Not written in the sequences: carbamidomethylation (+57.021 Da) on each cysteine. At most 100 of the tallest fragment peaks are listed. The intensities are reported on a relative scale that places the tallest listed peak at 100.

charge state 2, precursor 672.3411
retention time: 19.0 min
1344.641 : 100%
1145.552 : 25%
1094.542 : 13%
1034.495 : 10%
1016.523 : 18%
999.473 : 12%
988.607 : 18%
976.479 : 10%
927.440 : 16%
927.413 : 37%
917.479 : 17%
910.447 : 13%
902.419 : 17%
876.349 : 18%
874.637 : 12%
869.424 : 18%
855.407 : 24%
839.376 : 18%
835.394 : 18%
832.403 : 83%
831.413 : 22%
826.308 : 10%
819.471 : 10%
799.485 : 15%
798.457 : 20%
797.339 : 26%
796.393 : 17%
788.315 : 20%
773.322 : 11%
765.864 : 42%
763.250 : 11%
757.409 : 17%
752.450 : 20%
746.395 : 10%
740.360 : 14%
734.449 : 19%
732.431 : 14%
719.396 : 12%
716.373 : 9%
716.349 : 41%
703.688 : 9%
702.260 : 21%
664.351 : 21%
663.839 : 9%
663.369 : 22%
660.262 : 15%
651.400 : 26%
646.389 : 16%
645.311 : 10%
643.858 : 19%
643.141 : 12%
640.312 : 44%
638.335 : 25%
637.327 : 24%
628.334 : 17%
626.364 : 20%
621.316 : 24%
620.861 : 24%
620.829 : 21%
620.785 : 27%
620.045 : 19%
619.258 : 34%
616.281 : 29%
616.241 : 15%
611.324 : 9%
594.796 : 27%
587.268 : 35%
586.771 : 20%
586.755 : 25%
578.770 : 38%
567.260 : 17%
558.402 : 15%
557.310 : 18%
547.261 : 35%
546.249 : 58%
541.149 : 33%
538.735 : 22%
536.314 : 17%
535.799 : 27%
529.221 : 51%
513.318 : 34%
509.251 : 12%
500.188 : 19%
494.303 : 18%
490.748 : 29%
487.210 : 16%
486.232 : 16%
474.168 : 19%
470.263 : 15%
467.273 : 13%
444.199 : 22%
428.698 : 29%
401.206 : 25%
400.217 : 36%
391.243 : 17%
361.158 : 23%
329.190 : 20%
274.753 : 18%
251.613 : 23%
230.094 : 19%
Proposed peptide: AKEALDAVPNCR - 90%
Modifications: only the fixed ones; Formula: C55H94N18O19S; Theoretical neutral mass: 1342.6663 Da; Precursor error: +1.0 ppm; Intensity explained: 11%; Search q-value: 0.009; Observed mass: 1342.668 Da; Residues the ladder does not order: A1-A4, L5-D6, P9-R12
Assigned peaks: 400.22 [b4], 529.22 [y4-NH3], 546.25 [y4], 628.33 [b6], 645.31 [y5], 663.84 [prec-NH3 2+], 716.35 [y6], 927.44 [y8-NH3]

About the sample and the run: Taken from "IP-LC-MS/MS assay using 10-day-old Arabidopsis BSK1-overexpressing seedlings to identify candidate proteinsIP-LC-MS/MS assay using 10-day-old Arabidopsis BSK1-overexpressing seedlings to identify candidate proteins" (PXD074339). The sample was obtained from Arabidopsis thaliana. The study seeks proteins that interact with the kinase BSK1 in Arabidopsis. Conditions of this sample: material: seedlings; time: 10 days; extract: anti-GFP immunoprecipitation. Peptides were generated by digestion with trypsin. The peptide ions were fragmented by CID; the mass spectrometer was timsTOF Pro.